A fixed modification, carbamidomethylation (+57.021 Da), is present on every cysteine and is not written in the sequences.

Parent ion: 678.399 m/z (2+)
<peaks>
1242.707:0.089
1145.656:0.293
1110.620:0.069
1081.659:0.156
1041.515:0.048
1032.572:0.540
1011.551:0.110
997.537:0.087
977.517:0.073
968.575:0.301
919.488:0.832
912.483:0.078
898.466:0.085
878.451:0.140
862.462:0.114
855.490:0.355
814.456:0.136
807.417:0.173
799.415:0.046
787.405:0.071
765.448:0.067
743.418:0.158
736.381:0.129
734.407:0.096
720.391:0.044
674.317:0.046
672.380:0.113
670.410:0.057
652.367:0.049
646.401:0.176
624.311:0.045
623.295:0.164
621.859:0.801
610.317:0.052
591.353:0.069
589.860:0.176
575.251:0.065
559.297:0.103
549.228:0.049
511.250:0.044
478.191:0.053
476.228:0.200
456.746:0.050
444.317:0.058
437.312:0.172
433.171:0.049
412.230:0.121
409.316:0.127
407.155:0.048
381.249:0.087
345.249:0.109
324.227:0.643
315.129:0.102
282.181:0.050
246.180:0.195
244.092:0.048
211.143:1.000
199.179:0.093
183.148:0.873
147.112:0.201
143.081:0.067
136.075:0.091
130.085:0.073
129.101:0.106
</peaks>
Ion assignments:
ion	m/z
b2	211.143
a2	183.148
y8	919.488
y11^2	621.859
b3	324.227
y9	1032.572
y8-64	855.490
y9-64	968.575
y10	1145.656
y1	147.112
y2	246.180
precursor-64^2	646.401
y11-64^2	589.860
b4	437.312
y10-64	1081.659
a4	409.316
y7	862.462
b9	1011.551
y3	345.249
y1-18	129.101
y6	734.407
y11	1242.707
internal PLLG	381.249
b8	912.483
y1-17	130.085
b10	1110.620
y5	591.353
b7	765.448
y4	444.317
y6-64	670.410
internal PLLGQE[Methyl]	652.367
Peptide call: IPLLGQE[Methyl]M[Oxidation]VVVK [0.90]
PTMs: methylation on E7 and oxidation on M8
Chemical formula: C62H110N14O17S
Monoisotopic mass: 1354.7894 Da
Cleavages seen: 11 of 11
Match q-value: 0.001
From protein: S-layer protein (slp, Q6M088)
Neutral mass: 1354.783 Da
Residues the ladder does not order: none

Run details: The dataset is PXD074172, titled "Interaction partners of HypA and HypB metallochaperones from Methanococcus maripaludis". The origin of the sample is Methanococcus maripaludis. Sample details: material: Strep-Tactin affinity-purified protein complexes. Digestion was done with trypsin. Run on Orbitrap Fusion Lumos.